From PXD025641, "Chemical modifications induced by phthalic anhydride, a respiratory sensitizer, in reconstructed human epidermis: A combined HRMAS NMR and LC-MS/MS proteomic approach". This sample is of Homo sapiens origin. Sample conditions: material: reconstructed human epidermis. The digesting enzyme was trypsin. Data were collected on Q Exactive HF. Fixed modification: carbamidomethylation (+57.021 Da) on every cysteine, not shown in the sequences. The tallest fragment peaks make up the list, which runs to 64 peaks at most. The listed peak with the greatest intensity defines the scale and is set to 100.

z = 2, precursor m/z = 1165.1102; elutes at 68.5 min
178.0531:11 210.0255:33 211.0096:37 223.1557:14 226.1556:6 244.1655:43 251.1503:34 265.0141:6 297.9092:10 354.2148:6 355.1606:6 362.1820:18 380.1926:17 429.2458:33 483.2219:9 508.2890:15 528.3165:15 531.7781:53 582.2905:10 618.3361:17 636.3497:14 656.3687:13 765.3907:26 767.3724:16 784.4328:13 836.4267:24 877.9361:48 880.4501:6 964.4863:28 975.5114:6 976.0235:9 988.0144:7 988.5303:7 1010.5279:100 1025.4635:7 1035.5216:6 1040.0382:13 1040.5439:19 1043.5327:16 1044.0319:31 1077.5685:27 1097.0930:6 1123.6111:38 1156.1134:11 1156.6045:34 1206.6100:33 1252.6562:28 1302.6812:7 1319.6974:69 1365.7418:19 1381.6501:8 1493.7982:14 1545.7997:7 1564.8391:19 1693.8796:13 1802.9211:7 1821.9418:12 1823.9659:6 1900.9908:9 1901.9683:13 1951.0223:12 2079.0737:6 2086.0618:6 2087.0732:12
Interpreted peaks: 244.1655: y2 +PK, 429.2458: y4 +GQ, 528.3165: y5 +V, 656.3687: y6 +Q, 784.4328: y7 +Q, 1010.5279: y9 +PE, 1123.6111: y10 +L, 1252.6562: y11 +E, 1365.7418: y12 +L, 1493.7982: y13 +Q, 1564.8391: y14 +A, 1693.8796: y15 +E, 1821.9418: y16 +Q, 975.5114: y17 2+ +K, 2079.0737: y18 +E, 1040.0382: y18 2+, 251.1503: b2 +HL, 380.1926: b3 +E, 508.2890: b4 +K, 636.3497: b5 +Q, 765.3907: b6 +E, 836.4267: b7 +A, 964.4863: b8 +Q, 1077.5685: b9 +L, 1206.6100: b10 +E, 1319.6974: b11 +L, 1545.7997: b13 +PE, 1900.9908: b16 +QQV, 2086.0618: b18 +GQ, 1043.5327: b18 2+, 226.1556: y2-H2O, 354.2148: y3-H2O, 362.1820: b3-H2O, 618.3361: b5-H2O, 1302.6812: b11-NH3, 223.1557: a2, 1156.1134: parent-H2O 2+, 1156.6045: parent-NH3 2+, 355.1606: internal PEQ, 483.2219: internal PEQQ, 582.2905: internal PEQQV, 1040.5439: y18 2+ isotope, 1044.0319: b18 2+ isotope, 2087.0732: b18 isotope
Ranked matches:
- HLEKQEAQLELPEQQVGQPK: 99%
Calculated mass: 2328.2074 Da | Matched intensity: 75% | Bonds covered: 15 of 19 | Precursor neutral mass: 2328.206 Da | Order taken from the database: H1-L2, P12-E13, G17-Q18, P19-K20